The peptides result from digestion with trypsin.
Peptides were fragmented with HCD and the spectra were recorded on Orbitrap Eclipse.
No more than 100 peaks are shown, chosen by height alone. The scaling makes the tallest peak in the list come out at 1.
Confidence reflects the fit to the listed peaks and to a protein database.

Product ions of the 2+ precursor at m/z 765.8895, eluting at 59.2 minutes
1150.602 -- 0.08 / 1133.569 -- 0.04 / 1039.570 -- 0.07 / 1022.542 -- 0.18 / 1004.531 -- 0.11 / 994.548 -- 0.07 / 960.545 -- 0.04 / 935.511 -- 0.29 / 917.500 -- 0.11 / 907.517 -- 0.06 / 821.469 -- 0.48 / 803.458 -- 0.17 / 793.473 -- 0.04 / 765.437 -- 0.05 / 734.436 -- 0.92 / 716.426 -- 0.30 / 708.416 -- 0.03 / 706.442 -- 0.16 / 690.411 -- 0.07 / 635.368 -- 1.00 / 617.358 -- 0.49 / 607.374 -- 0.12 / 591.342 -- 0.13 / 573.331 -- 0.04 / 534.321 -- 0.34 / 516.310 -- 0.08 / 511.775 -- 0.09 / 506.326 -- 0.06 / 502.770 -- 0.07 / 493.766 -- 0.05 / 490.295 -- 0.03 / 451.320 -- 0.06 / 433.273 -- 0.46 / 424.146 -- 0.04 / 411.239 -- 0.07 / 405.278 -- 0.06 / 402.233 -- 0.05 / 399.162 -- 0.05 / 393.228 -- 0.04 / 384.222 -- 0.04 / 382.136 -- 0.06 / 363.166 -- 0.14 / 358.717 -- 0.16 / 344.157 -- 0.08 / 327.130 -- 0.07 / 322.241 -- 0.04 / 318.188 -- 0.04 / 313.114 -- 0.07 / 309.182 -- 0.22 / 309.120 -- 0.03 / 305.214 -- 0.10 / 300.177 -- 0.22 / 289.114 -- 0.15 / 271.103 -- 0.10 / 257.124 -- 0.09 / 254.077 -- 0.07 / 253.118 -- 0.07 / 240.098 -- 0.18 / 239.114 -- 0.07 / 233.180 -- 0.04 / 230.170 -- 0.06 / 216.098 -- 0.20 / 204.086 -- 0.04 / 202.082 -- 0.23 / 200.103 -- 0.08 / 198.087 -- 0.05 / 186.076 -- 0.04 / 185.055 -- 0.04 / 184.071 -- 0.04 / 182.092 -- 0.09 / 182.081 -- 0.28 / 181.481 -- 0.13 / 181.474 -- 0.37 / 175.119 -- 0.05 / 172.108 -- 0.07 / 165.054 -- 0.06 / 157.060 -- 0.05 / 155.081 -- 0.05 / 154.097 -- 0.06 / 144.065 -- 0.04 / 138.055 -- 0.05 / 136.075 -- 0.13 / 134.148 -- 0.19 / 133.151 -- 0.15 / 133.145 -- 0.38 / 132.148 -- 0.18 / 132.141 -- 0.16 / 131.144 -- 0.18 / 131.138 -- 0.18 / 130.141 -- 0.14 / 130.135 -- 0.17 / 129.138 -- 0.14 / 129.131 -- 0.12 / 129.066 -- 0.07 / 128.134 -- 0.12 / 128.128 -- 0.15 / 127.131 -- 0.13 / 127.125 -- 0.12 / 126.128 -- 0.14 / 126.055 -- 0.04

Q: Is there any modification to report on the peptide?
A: Yes. What should be reported: a TMTpro tag on the N-terminus.

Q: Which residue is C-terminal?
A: Residue: tyrosine (Y).

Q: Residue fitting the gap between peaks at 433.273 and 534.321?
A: The gap comes to 101.048. The residue that fits is threonine (T), residue mass 101.048.

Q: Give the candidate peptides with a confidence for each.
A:
1. (tmtpro)-QTTVSNSQQAY [very high, 99%]

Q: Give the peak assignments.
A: b3 635.368, b4 734.436, b3-H2O 617.358, b5 821.469, b1 433.273, reporter 133.145, b2 534.321, b4-H2O 716.426, b6 935.511, y1 182.081, internal-SN 202.082, internal-SQ 216.098, reporter 134.148, reporter 131.138, reporter 131.144, reporter 132.148, b7 1022.542, b5-H2O 803.458, reporter 130.135, reporter 132.141, a4 706.442, reporter 128.128, reporter 133.151, internal-SNS 289.114, reporter 129.138, y3-H2O 363.166, reporter 126.128, reporter 130.141, Imm-Y 136.075, reporter 127.131, a3 607.374, reporter 128.134, reporter 129.131, reporter 127.125, b7-H2O 1004.531, b6-H2O 917.500, internal-SNS-H2O 271.103, cleaved tag 305.214, internal-QQ 257.124, internal-QA 200.103, b8 1150.602, b2-H2O 516.310, internal-SQQ 344.157, internal-QA-CO 172.108, y2 253.118, a7 994.548, a1 405.278, a2 506.326, a6 907.517, internal-SQ-H2O 198.087, internal-SN-H2O 184.071, b8-NH3 1133.569, a5 793.473

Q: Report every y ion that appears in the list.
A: y1 and y2.

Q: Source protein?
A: 14-3-3 protein beta/alpha (YWHAB, P31946, Homo sapiens), residues 141 to 151 (shared; other genes: 1).

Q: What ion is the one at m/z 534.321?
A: Assignment for m/z 534.321: b2, i.e. the first 2 residues (QT), charge 1+.